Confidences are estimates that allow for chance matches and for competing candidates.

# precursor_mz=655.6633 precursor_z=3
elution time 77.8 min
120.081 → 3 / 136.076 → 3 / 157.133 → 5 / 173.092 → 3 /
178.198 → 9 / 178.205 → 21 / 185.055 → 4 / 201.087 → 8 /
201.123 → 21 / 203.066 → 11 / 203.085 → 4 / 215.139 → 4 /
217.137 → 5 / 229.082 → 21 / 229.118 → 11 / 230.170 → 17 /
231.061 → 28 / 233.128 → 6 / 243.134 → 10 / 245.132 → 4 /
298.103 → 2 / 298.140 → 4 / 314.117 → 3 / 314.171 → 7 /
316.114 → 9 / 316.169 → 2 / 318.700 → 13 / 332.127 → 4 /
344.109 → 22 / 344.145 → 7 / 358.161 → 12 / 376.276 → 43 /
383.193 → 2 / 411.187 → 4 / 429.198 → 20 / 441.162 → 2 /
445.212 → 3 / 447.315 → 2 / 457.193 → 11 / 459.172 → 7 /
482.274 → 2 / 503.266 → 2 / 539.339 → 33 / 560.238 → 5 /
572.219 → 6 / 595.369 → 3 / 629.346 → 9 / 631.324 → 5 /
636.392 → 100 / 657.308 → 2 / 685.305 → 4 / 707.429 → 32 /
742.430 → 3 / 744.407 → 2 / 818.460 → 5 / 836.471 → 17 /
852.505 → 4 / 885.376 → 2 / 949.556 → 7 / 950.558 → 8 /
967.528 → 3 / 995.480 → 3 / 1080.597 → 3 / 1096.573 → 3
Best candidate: [Acetyl]-ADDIDIEAMLEAPYK[TMT6plex] - high
Mods: acetylation on the N-terminus and a TMT 6/10/11-plex tag on K15; Calculated monoisotopic mass: 1963.9652 Da; Intensity explained: 83%; Bond coverage: 12 of 14; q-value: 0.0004; Protein match: RNA-binding protein 39 (Rbm39, Q8VH51); Position in protein: 2-16; Measured neutral mass: 1963.968 Da; Stretches of unproven order: A1-D2, E7-A8
Assigned peaks:
y3+: 636.392
y1+: 376.276
y2+: 539.339
y4+: 707.429
int. DD: 231.061
b3+: 344.109
b2+: 229.082
int. DI-CO: 201.123
a4+: 429.198
intact tag: 230.170
y5+: 836.471
y3++: 318.700
int. DIE: 358.161
int. DI: 229.118
int. DD-CO: 203.066
b4+: 457.193
int. IE: 243.134
a3+: 316.114
y6+ iso1: 950.558
a2+: 201.087
int. DDI: 344.145
int. DDID: 459.172
int. IEA: 314.171
y6+: 949.556
b5+: 572.219
y5-H2O+: 818.460
int. ML-CO: 217.137
int. ML: 245.132
int. EAM: 332.127
int. IE-CO: 215.139
int. AM: 203.085
int. EAP: 298.140
b6+: 685.305
int. IEAM: 445.212
y7+: 1080.597
int. EAM-H2O: 314.117
imm. Y: 136.076
a6+: 657.308
b8+: 885.376
int. AML: 316.169

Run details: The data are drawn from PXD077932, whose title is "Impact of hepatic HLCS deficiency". The sample derives from Mus musculus. Experimental condition: run type: fraction series; material: liver; genotype: Hlcs floxed; time: 24 h fasted; tmt mix: eGFP-injected control and iCre-injected Hlcs liver knockout; fraction: 19. Cleavage enzyme: trypsin. Data were collected with HCD fragmentation on Orbitrap Fusion Lumos.